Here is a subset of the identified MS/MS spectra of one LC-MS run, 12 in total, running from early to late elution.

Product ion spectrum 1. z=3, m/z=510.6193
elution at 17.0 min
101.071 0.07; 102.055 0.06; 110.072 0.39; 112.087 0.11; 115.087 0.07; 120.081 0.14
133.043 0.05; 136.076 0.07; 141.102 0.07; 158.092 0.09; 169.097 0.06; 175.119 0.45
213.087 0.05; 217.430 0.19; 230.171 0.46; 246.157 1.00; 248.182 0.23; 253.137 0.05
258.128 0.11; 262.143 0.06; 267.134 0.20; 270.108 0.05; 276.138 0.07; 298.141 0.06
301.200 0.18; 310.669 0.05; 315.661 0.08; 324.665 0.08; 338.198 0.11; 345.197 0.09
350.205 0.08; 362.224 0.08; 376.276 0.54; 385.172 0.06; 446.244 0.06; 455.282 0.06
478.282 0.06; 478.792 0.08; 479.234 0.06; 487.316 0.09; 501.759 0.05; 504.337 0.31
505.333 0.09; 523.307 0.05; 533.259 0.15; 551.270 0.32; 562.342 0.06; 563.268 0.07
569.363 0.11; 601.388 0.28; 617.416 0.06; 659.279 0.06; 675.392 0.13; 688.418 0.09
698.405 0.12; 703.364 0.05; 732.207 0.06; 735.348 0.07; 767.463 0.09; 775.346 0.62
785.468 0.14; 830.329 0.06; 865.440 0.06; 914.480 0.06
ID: (tmt)-M(ox)SSPPPSPQK(tmt)
Confidence: high
Mass error: +2.3 ppm; Explained intensity: 30%; Stretches of unproven order: M1-S3
Peak identities: 101.071 immonium Q, 230.171 whole tag, 301.200 y3++, 376.276 y1, 487.316 y2-NH3, 504.337 y2, 533.259 b3-H2O, 551.270 b3, 601.388 y3, 688.418 y4, 767.463 y5-H2O, 785.468 y5

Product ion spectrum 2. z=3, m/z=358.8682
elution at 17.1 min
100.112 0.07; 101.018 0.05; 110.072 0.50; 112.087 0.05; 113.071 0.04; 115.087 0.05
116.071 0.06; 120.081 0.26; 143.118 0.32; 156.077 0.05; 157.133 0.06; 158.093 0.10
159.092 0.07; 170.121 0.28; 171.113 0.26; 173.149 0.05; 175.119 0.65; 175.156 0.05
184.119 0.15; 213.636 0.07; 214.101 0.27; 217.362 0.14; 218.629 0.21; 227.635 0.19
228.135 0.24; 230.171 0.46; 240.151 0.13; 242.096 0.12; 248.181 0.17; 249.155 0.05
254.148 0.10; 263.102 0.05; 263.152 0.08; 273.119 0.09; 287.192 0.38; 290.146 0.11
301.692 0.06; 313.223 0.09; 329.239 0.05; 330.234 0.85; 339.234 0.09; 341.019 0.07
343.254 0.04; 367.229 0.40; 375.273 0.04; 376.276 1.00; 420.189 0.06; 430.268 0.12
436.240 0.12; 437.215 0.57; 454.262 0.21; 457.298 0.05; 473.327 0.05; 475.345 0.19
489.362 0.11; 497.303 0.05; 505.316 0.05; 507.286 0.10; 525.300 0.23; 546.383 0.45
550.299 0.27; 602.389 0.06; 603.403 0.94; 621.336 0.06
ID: (tmt)-HSAIFDR
Confidence: high
Mass error: +0.6 ppm; Explained intensity: 40%; Stretches of unproven order: none
Peak identities: 110.072 immonium H, 112.087 immonium R-NH3, 120.081 immonium F, 158.093 y1-NH3, 175.119 y1, 184.119 b1++, 218.629 b2-H2O++, 227.635 b2++, 230.171 whole tag, 254.148 b3-H2O++, 263.152 b3++, 273.119 y2-NH3, 290.146 y2, 339.234 a1, 367.229 b1, 420.189 y3-NH3, 437.215 y3, 454.262 b2, 497.303 a3, 507.286 b3-H2O, 525.300 b3, 550.299 y4, 621.336 y5

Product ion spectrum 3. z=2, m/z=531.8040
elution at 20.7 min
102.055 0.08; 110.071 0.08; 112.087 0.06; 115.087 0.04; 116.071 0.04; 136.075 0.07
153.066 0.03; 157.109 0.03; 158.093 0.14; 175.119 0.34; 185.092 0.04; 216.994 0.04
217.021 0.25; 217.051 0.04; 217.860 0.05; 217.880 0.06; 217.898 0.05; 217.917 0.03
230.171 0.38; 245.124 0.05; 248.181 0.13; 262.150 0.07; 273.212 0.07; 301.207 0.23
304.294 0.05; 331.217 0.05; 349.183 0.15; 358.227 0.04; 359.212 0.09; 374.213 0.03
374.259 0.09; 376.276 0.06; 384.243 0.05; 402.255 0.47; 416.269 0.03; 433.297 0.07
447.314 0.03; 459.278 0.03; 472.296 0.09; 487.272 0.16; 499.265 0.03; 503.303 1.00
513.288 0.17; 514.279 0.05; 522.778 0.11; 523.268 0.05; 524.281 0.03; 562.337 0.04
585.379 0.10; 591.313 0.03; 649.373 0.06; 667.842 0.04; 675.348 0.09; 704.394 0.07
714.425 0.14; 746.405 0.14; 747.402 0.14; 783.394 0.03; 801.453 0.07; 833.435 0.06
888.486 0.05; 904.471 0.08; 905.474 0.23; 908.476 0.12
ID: (tmt)-ELIESSR
Confidence: high
Mass error: +1.4 ppm; Explained intensity: 29%; Stretches of unproven order: none
Peak identities: 102.055 immonium E, 112.087 immonium R-NH3, 157.109 y1-H2O, 158.093 y1-NH3, 175.119 y1, 230.171 whole tag, 245.124 y2-NH3, 262.150 y2, 331.217 a1, 349.183 y3, 359.212 b1, 472.296 b2, 585.379 b3, 591.313 y5, 704.394 y6, 714.425 b4, 801.453 b5, 888.486 b6

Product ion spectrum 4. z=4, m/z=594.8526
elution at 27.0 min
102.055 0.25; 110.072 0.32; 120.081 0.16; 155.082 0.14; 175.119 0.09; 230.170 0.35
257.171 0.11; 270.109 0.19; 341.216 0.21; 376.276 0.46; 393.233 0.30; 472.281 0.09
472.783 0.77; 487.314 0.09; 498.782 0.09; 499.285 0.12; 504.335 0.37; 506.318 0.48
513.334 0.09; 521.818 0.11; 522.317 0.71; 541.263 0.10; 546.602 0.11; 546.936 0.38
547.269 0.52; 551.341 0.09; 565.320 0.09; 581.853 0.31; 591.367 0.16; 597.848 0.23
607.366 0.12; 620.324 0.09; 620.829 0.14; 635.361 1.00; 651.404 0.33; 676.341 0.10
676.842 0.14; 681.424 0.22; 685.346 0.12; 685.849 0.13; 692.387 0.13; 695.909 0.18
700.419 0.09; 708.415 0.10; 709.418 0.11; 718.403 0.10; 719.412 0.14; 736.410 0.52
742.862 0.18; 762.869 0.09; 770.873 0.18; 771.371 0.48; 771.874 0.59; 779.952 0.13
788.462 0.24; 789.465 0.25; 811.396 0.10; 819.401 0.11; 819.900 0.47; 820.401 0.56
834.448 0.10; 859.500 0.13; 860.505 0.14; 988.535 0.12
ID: (tmt)-ATGQSYK(tmt)PVPAVQSQK(tmt)
Confidence: fairly high
Mass error: +1.3 ppm; Explained intensity: 16%; Stretches of unproven order: A1-K7, P8-V9, P10-A11, V12-Q13
Peak identities: 230.170 whole tag, 376.276 y1, 504.335 y2, 591.367 y3, 597.848 b7++, 695.909 b9++, 779.952 b11++, 820.401 b6-NH3
Likely interfering peptide: (tmt)-YLETPGDENEHAHFQK(tmt) (4+), giving 506.318 b2, 635.361 b3, 651.404 y3, 736.410 b4, 788.462 y4, 859.500 y5

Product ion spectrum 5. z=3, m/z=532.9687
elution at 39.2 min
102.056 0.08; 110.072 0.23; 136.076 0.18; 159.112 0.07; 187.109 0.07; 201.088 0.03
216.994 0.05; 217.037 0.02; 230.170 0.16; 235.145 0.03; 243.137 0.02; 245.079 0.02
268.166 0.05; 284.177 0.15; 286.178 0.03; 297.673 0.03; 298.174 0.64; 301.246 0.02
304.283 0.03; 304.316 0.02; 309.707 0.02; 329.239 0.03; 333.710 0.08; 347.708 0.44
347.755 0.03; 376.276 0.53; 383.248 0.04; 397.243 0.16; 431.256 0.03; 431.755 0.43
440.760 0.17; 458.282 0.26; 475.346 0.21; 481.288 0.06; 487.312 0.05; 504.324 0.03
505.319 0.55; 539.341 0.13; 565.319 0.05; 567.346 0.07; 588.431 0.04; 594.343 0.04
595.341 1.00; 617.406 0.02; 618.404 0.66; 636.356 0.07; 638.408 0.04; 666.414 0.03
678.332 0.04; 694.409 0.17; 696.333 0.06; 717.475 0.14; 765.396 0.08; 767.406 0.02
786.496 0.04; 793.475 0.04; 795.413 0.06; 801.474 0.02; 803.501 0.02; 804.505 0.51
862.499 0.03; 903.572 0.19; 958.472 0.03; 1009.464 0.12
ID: (tmt)-SFTAEEDIVK(tmt)
Confidence: fairly high
Mass error: +1.9 ppm; Explained intensity: 15%; Stretches of unproven order: S1-T3, E6-D7
Peak identities: 102.056 immonium E, 230.170 whole tag, 376.276 y1, 475.346 y2, 565.319 b3, 588.431 y3, 636.356 b4, 765.396 b5, 1009.464 b7
Likely interfering peptide: (tmt)-VEHVVSVLEK(tmt) (3+), giving 458.282 b2, 505.319 y2, 595.341 b3, 618.404 y3, 694.409 b4, 717.475 y4, 793.475 b5, 804.505 y5, 903.572 y6

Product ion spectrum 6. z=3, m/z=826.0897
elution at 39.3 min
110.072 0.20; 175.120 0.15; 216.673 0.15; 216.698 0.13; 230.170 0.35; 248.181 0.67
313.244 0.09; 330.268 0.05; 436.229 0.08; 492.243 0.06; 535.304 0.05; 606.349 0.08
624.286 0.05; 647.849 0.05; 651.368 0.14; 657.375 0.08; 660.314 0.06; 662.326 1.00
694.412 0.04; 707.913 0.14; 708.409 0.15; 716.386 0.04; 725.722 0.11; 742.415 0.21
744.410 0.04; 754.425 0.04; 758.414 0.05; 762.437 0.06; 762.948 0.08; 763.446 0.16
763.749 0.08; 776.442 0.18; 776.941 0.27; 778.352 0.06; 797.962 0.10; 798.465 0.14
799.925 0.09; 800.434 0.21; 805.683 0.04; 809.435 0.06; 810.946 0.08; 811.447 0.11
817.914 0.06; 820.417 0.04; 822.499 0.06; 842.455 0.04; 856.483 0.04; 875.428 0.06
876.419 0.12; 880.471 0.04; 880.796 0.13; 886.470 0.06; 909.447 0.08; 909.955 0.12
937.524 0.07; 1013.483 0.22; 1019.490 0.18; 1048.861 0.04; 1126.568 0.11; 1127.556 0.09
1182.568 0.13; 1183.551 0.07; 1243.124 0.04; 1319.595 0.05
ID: (tmt)-AADAVTQISAHYGSVQEIC(cam)AR
Confidence: fairly high
Mass error: +3.8 ppm; Explained intensity: 18%; Stretches of unproven order: A1-V5, I8-A10, G13-S14, V15-A20
Peak identities: 110.072 immonium H, 175.120 y1, 230.170 whole tag, 647.849 b11++, 657.375 b5, 660.314 y11++, 758.414 b6, 820.417 prec-NH3+++, 875.428 y7, 886.470 b7, 1019.490 y9, 1182.568 y10, 1319.595 y11

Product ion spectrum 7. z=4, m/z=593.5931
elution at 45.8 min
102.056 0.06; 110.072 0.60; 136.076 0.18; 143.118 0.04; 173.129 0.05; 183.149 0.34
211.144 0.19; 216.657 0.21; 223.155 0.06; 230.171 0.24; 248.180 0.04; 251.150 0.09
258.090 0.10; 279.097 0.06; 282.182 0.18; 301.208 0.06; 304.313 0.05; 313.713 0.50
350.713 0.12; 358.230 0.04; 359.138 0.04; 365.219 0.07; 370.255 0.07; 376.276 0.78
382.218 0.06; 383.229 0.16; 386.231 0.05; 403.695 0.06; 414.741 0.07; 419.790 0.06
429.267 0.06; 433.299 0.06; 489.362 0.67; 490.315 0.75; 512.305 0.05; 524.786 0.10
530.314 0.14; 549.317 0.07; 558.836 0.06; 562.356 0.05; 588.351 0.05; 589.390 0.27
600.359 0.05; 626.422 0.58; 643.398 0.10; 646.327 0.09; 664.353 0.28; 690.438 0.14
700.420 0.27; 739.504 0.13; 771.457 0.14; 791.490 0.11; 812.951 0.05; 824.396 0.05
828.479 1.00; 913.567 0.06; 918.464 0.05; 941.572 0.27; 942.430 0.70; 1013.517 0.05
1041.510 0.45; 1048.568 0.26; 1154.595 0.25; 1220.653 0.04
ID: (tmt)-QATLGAGLPIATPC(cam)TTVNK(tmt)
Confidence: high
Mass error: +3.6 ppm; Explained intensity: 43%; Stretches of unproven order: P9-I10, A11-T12, P13-C14
Peak identities: 230.171 whole tag, 282.182 internal-PIA, 358.230 b1, 359.138 internal-TPC(cam), 376.276 y1, 383.229 internal-PIAT, 429.267 b2, 490.315 y2, 512.305 b3-H2O, 524.786 y7++, 530.314 b3, 589.390 y3, 643.398 b4, 690.438 y4, 700.420 b5, 771.457 b6, 791.490 y5, 828.479 b7, 913.567 a8, 941.572 b8, 1048.568 y7, 1220.653 y9
Likely interfering peptide: (tmt)-AFTDYDVIHLK(tmt) (3+), giving 489.362 y2, 626.422 y3, 664.353 b4, 739.504 y4, 1041.510 b7, 1154.595 b8

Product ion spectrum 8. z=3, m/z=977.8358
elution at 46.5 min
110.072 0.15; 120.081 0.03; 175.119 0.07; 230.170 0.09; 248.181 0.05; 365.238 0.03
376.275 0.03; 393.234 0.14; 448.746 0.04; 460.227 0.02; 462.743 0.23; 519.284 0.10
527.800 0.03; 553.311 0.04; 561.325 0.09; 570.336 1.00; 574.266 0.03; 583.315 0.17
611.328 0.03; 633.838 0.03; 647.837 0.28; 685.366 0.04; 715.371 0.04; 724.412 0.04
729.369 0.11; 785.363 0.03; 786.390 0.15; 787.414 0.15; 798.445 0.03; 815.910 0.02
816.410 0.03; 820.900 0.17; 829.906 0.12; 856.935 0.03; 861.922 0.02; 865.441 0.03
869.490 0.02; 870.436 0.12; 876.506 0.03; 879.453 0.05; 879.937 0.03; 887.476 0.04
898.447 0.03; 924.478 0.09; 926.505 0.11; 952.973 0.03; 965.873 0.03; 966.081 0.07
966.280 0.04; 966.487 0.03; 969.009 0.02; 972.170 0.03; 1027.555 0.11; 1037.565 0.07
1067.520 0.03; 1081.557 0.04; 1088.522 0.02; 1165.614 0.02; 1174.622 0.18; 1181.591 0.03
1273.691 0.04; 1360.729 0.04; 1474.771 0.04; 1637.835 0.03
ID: (tmt)-YPAPEHLQEYNSVFTGALDPGLQR
Confidence: high
Mass error: +3.1 ppm; Explained intensity: 81%; Stretches of unproven order: P2-A3, P4-E5, P20-Q23
Peak identities: 110.072 immonium H, 120.081 immonium F, 175.119 y1, 230.170 whole tag, 365.238 a1, 393.234 b1, 462.743 b6++, 519.284 b7++, 553.311 y5-NH3, 561.325 b3, 570.336 y5, 583.315 b8++, 647.837 b9++, 685.366 y6, 729.369 b10++, 786.390 b11++, 787.414 b5, 798.445 y7, 820.900 b12-H2O++, 829.906 b12++, 869.490 y8, 870.436 b13-H2O++, 924.478 b6, 926.505 y9, 952.973 b14++, 1027.555 y10, 1037.565 b7, 1067.520 b17++, 1165.614 b8, 1174.622 y11, 1181.591 b19++, 1273.691 y12, 1360.729 y13, 1474.771 y14, 1637.835 y15

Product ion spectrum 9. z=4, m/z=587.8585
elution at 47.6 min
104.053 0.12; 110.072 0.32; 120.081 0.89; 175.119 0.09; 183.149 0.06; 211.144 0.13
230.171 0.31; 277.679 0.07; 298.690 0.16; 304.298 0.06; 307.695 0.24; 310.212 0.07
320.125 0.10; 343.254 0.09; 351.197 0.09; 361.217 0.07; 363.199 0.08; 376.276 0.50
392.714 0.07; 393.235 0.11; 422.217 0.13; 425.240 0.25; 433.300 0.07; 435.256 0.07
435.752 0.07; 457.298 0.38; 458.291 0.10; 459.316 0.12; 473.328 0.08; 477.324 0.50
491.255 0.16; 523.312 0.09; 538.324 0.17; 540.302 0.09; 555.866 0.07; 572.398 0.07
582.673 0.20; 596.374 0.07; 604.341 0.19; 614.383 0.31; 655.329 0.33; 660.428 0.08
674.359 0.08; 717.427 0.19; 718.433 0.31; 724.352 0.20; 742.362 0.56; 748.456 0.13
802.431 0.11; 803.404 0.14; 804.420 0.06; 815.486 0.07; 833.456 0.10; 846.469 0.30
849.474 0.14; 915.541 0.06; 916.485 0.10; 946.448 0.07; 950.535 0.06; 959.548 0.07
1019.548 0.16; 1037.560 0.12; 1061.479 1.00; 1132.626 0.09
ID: (tmt)-TVEDELLLTK(tmt)PFQK(tmt)
Confidence: fairly high
Mass error: +3.3 ppm; Explained intensity: 20%; Stretches of unproven order: T1-D4, L8-K10, P11-Q13
Peak identities: 120.081 immonium F, 230.171 whole tag, 376.276 y1, 660.428 y7++, 674.359 b4, 748.456 y4, 803.404 b5, 916.485 b6
Likely interfering peptide: (tmt)-NIPM(ox)TLELLQSTR (3+), giving 175.119 y1, 363.199 y3, 457.298 b2, 491.255 y4, 604.341 y5, 717.427 y6, 802.431 b5, 846.469 y7, 959.548 y8

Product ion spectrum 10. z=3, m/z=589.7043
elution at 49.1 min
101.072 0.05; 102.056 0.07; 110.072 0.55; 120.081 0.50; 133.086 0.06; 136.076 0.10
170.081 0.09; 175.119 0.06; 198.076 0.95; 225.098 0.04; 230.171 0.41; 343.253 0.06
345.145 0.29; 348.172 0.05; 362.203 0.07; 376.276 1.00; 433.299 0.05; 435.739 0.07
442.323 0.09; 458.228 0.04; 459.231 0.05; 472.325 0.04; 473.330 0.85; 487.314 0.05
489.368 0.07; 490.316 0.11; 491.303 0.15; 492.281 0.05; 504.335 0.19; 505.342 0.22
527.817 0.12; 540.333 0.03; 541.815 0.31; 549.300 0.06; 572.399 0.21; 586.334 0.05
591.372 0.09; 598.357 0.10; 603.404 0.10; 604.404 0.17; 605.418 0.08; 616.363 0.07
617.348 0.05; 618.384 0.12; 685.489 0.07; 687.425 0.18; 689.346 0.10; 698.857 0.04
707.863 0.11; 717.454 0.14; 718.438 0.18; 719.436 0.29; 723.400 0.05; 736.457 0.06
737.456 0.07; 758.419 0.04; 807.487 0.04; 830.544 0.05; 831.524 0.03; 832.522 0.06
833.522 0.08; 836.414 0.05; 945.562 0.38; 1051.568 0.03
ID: (tmt)-FQLVIDHLVPK(tmt)
Confidence: high
Mass error: +2.9 ppm; Explained intensity: 49%; Stretches of unproven order: F1-L3
Peak identities: 101.072 immonium Q, 110.072 immonium H, 120.081 immonium F, 230.171 whole tag, 376.276 y1, 473.330 y2, 541.815 b7++, 572.399 y3, 598.357 b8++, 618.384 b3, 685.489 y4, 687.425 y10-NH3++, 717.454 b4, 830.544 b5, 945.562 b6

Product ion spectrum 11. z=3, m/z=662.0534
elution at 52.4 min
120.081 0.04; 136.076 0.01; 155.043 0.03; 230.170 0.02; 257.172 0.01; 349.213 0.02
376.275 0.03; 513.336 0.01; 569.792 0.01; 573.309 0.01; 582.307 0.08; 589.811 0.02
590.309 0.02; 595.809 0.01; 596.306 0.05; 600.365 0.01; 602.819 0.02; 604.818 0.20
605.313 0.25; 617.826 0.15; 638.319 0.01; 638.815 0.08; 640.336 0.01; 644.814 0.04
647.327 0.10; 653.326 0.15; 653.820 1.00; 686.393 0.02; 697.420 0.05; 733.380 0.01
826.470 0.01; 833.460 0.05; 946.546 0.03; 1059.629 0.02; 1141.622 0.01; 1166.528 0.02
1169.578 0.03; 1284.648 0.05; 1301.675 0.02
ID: (tmt)-LDDLFILVEPSHK(tmt)
Confidence: fairly high
Mass error: -3.2 ppm; Explained intensity: 13%; Stretches of unproven order: L1-D3
Peak identities: 120.081 immonium F, 230.170 whole tag, 257.172 y2++, 349.213 y4++, 376.275 y1, 513.336 y2, 573.309 b3, 600.365 y3, 686.393 b4, 697.420 y4, 826.470 y5, 833.460 b5, 946.546 b6, 1059.629 b7

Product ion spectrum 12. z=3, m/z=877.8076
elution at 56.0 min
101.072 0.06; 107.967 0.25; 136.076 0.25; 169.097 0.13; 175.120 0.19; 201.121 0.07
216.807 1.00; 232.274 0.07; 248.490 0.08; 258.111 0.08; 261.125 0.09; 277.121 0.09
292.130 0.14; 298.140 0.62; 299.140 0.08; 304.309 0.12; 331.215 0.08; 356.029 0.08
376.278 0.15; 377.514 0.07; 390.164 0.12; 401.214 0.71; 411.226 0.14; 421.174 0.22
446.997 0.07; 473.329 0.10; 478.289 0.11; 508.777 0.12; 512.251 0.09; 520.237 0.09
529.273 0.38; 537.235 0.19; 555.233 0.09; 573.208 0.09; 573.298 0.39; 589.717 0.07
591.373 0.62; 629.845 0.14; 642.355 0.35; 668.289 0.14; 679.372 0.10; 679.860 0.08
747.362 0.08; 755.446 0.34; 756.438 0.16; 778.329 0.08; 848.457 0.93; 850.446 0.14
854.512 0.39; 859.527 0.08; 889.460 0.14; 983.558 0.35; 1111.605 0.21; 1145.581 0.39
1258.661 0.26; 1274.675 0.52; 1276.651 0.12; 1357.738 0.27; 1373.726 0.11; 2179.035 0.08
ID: (tmt)-TFLPC(cam)PAELVYQEVILQPER
Confidence: high
Mass error: +1.1 ppm; Explained intensity: 63%; Stretches of unproven order: P4-C5, P6-E8, P18-E19
Peak identities: 101.072 immonium Q, 136.076 immonium Y, 169.097 internal-PA, 175.120 y1, 258.111 internal-QE, 292.130 internal-YQ, 298.140 internal-PAE, 331.215 b1, 401.214 y3, 411.226 internal-PAEL, 421.174 internal-YQE, 478.289 b2, 512.251 y4-NH3, 520.237 internal-VYQE, 529.273 y4, 591.373 b3, 642.355 y5, 755.446 y6, 848.457 b5, 854.512 y7, 983.558 y8, 1111.605 y9, 1145.581 b8, 1258.661 b9, 1274.675 y10, 1357.738 b10, 1373.726 y11

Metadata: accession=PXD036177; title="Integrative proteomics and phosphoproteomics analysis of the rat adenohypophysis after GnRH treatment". The sample under study is from Rattus norvegicus. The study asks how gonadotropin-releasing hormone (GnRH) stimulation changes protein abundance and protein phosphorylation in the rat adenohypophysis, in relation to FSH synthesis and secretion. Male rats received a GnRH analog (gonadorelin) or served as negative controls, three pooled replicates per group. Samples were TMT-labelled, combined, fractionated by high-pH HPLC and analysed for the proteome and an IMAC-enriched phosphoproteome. The sample: material: adenohypophysis; multiplexed conditions: negative control and GnRH (gonadorelin) treated. The proteins were cleaved with trypsin. Instrument: Q Exactive HF; fragmentation: HCD.